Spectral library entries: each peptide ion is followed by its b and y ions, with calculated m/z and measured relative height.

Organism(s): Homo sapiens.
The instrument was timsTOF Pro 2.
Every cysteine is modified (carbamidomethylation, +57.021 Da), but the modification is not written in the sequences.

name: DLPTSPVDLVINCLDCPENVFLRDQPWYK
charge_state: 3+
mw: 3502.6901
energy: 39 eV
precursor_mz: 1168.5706
ms2:
  - [496.255, 60, "y3"]
  - [514.251, 55, "b5"]
  - [593.308, 18, "y4"]
  - [710.372, 12, "b7"]
  - [836.394, 30, "y6"]
  - [938.483, 36, "b9"]
  - [1037.551, 11, "b10"]
  - [1105.579, 100, "y8"]
  - [1177.538, 70, "y18++"]
  - [1264.678, 32, "b12"]
  - [1397.670, 48, "y22++"]
  - [1495.731, 51, "y24++"]
  - [1638.297, 20, "y27++"]

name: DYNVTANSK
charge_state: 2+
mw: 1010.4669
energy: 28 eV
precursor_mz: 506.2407
ms2:
  - [234.145, 9, "y2"]
  - [279.098, 12, "b2"]
  - [348.188, 14, "y3"]
  - [393.140, 29, "b3"]
  - [419.225, 16, "y4"]
  - [492.209, 10, "b4"]
  - [520.273, 74, "y5"]
  - [593.257, 15, "b5"]
  - [619.341, 67, "y6"]
  - [664.294, 9, "b6"]
  - [733.384, 100, "y7"]
  - [896.447, 8, "y8"]

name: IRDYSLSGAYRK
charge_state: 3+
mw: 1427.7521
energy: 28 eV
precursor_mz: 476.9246
ms2:
  - [269.161, 37, "y4++"]
  - [274.645, 38, "b4++"]
  - [303.214, 36, "y2"]
  - [341.188, 54, "y6++"]
  - [385.219, 49, "b3"]
  - [446.730, 40, "b8++"]
  - [466.277, 39, "y3"]
  - [522.777, 31, "y9++"]
  - [537.314, 35, "y4"]
  - [548.283, 67, "b4"]
  - [594.336, 56, "y5"]
  - [635.315, 100, "b5"]
  - [658.341, 15, "y11++"]
  - [681.368, 93, "y6"]
  - [748.399, 25, "b6"]
  - [794.452, 31, "y7"]
  - [835.431, 11, "b7"]
  - [892.452, 7, "b8"]

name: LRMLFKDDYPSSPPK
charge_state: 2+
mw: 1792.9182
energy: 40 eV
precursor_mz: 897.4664
ms2:
  - [341.218, 68, "y3"]
  - [428.250, 37, "y4"]
  - [514.317, 100, "b4"]
  - [515.282, 84, "y5"]
  - [612.335, 39, "y6"]
  - [775.398, 73, "y7"]
  - [904.507, 51, "b7"]
  - [1019.534, 52, "b8"]
  - [1182.598, 24, "b9"]
  - [1366.682, 55, "b11"]
  - [1453.714, 16, "b12"]

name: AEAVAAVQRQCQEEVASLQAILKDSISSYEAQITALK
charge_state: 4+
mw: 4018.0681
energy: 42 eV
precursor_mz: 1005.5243
ms2:
  - [272.124, 100, "b3"]
  - [371.193, 42, "b4"]
  - [432.282, 41, "y4"]
  - [437.256, 52, "y8++"]
  - [442.230, 49, "b5"]
  - [513.267, 26, "b6"]
  - [518.787, 47, "y9++"]
  - [545.366, 26, "y5"]
  - [605.819, 24, "y11++"]
  - [612.335, 45, "b7"]
  - [656.825, 58, "b12++"]
  - [673.424, 58, "y6"]
  - [721.346, 35, "b13++"]
  - [744.461, 59, "y7"]
  - [763.391, 50, "y14++"]
  - [785.868, 44, "b14++"]
  - [827.438, 81, "y15++"]
  - [835.402, 63, "b15++"]
  - [870.920, 68, "b16++"]
  - [873.504, 26, "y8"]
  - [896.495, 41, "b9"]
  - [914.436, 69, "b17++"]
  - [976.041, 68, "y18++"]
  - [1024.553, 38, "b10"]
  - [1035.008, 44, "b19++"]
  - [1036.567, 28, "y9"]
  - [1040.070, 36, "y19++"]
  - [1070.526, 35, "b20++"]
  - [1123.599, 11, "y10"]
  - [1127.068, 38, "b21++"]
  - [1175.647, 25, "y22++"]
  - [1183.610, 30, "b22++"]
  - [1184.584, 40, "b11"]
  - [1210.631, 17, "y11"]
  - [1225.181, 46, "y23++"]
  - [1247.658, 50, "b23++"]
  - [1348.687, 27, "b25++"]
  - [1448.745, 48, "b27++"]

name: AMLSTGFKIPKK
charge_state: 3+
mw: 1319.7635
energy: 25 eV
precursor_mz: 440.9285
ms2:
  - [372.261, 57, "y3"]
  - [459.792, 100, "y8++"]
  - [503.308, 67, "y9++"]
  - [559.850, 54, "y10++"]
  - [613.440, 26, "y5"]
  - [625.370, 65, "y11++"]
  - [760.508, 41, "y6"]
  - [817.529, 58, "y7"]
  - [918.577, 13, "y8"]
  - [1005.609, 34, "y9"]

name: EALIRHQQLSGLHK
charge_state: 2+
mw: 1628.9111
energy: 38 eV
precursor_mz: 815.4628
ms2:
  - [397.256, 100, "y3"]
  - [427.255, 49, "b4"]
  - [541.309, 71, "y5"]
  - [583.356, 82, "b5"]
  - [654.393, 46, "y6"]
  - [1089.616, 90, "b9"]
  - [1346.754, 7, "b12"]

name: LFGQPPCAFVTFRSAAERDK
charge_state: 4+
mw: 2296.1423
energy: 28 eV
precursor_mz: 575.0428
ms2:
  - [261.160, 48, "b2"]
  - [418.241, 20, "y3"]
  - [446.240, 37, "b4"]
  - [540.283, 35, "y9++"]
  - [543.293, 14, "b5"]
  - [547.283, 47, "y4"]
  - [590.807, 48, "y10++"]
  - [618.321, 100, "y5"]
  - [640.341, 49, "y11++"]
  - [640.345, 49, "b6"]
  - [713.875, 42, "y12++"]
  - [749.394, 59, "y13++"]
  - [776.390, 8, "y7"]
  - [829.409, 4, "y14++"]
  - [871.413, 20, "b8"]
  - [877.936, 37, "y15++"]
  - [926.462, 34, "y16++"]
  - [1018.482, 21, "b9"]
  - [1018.512, 33, "b18++"]